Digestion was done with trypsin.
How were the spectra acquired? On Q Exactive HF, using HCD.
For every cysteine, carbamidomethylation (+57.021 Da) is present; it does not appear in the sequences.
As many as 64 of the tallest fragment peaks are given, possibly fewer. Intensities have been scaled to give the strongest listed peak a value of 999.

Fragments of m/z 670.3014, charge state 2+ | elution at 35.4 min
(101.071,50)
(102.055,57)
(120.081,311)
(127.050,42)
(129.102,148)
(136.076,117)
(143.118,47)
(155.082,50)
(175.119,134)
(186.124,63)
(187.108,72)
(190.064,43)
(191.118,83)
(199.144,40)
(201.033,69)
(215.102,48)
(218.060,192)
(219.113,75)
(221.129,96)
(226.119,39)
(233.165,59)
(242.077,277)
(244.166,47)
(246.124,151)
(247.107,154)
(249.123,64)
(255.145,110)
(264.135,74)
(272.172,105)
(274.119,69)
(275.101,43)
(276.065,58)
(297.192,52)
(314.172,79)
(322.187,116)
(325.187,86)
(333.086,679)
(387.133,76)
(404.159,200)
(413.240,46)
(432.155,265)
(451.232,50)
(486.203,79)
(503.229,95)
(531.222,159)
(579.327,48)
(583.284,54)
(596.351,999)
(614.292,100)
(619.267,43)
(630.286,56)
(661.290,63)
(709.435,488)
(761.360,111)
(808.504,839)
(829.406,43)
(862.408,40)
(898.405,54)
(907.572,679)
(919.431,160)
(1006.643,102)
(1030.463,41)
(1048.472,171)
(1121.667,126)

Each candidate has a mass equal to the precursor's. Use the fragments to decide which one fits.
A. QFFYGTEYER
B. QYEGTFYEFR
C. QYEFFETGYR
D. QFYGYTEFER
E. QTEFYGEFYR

Select B (QYEGTFYEFR). Matched b and y ions per candidate: 1 for A, 8 for B, 3 for C, 2 for D and 2 for E.

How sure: 0.99
What each peak is: [(175.119, "y1 +R"), (322.187, "y2 +F"), (451.232, "y3 +E"), (614.292, "y4 +Y"), (761.360, "y5 +F"), (862.408, "y6 +T"), (919.431, "y7 +G"), (1048.472, "y8 +E"), (1030.463, "y8-H2O"), (274.119, "b2-H2O"), (275.101, "b2-NH3"), (101.071, "a1"), (264.135, "a2"), (661.290, "precursor-H2O^2"), (102.055, "E immonium"), (120.081, "F immonium"), (136.076, "Y immonium")]